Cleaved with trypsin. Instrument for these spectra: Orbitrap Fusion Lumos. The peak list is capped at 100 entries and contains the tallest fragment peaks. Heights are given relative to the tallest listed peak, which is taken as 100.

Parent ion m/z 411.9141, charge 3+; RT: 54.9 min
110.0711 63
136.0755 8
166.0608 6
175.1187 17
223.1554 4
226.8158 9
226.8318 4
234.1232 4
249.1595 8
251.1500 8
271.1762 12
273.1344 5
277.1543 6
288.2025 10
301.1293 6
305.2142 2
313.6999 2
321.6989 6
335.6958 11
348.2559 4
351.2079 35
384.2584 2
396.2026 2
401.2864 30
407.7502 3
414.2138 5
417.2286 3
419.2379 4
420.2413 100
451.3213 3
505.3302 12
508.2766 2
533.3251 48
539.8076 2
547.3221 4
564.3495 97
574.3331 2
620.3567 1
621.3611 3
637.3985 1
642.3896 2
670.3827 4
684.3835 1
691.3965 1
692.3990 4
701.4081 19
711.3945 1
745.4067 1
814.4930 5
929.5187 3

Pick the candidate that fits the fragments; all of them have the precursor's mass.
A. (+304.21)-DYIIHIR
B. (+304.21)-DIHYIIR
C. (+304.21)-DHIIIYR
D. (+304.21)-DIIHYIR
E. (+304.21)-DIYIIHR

B, peptide (+304.21)-DIHYIIR.

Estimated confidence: 0.99
Assignments: 110.07: immonium H; 136.08: immonium Y; 175.12: y1; 223.16: internal IH-CO; 249.16: internal YI-CO; 251.15: internal IH; 271.18: y2-NH3; 273.13: internal HY-CO; 277.15: internal YI; 288.20: y2; 301.13: internal HY; 305.21: tag ion; 335.70: b3++; 351.21: y5++; 384.26: y3-NH3; 401.29: y3; 407.75: y6++; 414.21: internal IHY; 417.23: b4++; 420.24: b1; 505.33: a2; 533.33: b2; 547.32: y4-NH3; 564.35: y4; 642.39: a3; 670.38: b3; 684.38: y5-NH3; 701.41: y5; 814.49: y6